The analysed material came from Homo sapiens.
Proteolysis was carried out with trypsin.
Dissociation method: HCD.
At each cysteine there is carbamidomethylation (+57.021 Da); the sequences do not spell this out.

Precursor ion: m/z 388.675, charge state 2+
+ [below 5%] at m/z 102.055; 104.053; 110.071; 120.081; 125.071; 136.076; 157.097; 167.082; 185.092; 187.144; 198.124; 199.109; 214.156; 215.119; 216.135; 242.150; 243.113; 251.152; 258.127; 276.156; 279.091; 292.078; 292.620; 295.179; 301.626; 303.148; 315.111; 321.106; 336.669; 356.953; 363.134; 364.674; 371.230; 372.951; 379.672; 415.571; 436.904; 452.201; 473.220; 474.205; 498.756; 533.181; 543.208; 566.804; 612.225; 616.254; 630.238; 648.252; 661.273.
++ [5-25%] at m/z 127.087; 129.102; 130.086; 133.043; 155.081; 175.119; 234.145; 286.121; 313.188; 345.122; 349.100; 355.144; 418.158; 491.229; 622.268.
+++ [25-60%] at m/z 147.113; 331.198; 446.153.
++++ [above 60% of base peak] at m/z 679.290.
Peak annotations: 147.11 y1 | 234.15 y2 | 331.20 y3 | 491.23 y4 | 622.27 y5 | 679.29 y6 | 155.08 b2 | 286.12 b3 | 446.15 b4 | 543.21 b5 | 630.24 b6 | 129.10 y1-18 | 130.09 y1-17 | 216.14 y2-18 | 313.19 y3-18 | 473.22 y4-18 | 474.21 y4-17 | 661.27 y6-18 | 612.23 b6-18 | 127.09 a2 | 258.13 a3 | 418.16 a4 | 379.67 parent-18^2+ | 157.10 int. PS-28 | 167.08 int. PS-18 | 185.09 int. PS | 292.08 int. MC | 345.12 int. CPS | 349.10 int. GMC | 104.05 imm. M | 133.04 imm. C(cam)
Top candidate: PGMCPSK - 0.99
Chemical formula: C31H53N9O10S2; Calculated mass: 775.3357 Da; Cleavages seen: 6 of 6; Order taken from the database: none